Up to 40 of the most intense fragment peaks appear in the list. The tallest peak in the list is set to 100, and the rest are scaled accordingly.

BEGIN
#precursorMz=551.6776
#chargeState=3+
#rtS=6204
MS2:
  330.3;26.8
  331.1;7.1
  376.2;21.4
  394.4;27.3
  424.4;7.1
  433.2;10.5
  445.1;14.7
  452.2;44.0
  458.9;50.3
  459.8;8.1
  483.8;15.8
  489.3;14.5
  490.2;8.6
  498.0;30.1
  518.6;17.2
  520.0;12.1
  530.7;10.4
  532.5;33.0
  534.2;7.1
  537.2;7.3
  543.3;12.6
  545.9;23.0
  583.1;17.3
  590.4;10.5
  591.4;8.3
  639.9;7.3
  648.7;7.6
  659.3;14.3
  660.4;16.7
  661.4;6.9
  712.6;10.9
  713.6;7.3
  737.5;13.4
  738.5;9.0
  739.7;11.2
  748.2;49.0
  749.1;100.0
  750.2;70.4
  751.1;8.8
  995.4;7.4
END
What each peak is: 376.2 y(1) +K[TMT6plex] | 489.3 y(2) +L | 590.4 y(3) +T | 737.5 y(4) +F | 995.4 y(6) +EE | 498.0 y(6) 2+ | 534.2 y(7) 2+ +A | 394.4 b(3) 2+ +[TMT6plex]-K[TMT6plex]AE | 458.9 b(4) 2+ +E | 532.5 b(5) 2+ +F | 583.1 b(6) 2+ +T | 545.9 parent-H2O 3+
Interpretation: [TMT6plex]-K[TMT6plex]AEEFTLK[TMT6plex] (prob. 99%)
Elemental formula: C68[13C]12H132N13[15N]3O20; Calculated monoisotopic mass: 1652.0117 Da; Bonds covered: 7 of 7; Protein: Ubiquitin/ISG15-conjugating enzyme E2 L6 (Ube2l6, Q9QZU9); Residues: 139-146; Neutral mass: 1652.011 Da

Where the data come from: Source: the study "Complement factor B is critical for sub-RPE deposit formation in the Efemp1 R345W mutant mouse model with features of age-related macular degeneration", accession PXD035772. organism=Mus musculus. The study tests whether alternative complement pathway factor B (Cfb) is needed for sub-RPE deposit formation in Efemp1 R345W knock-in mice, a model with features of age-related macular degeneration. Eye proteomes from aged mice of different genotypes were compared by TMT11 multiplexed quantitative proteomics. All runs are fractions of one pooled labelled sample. Protein digestion was performed with trypsin. Which instrument and fragmentation? Orbitrap Fusion Lumos and CID. Fragment masses are of low resolution, good to about 0.5 m/z.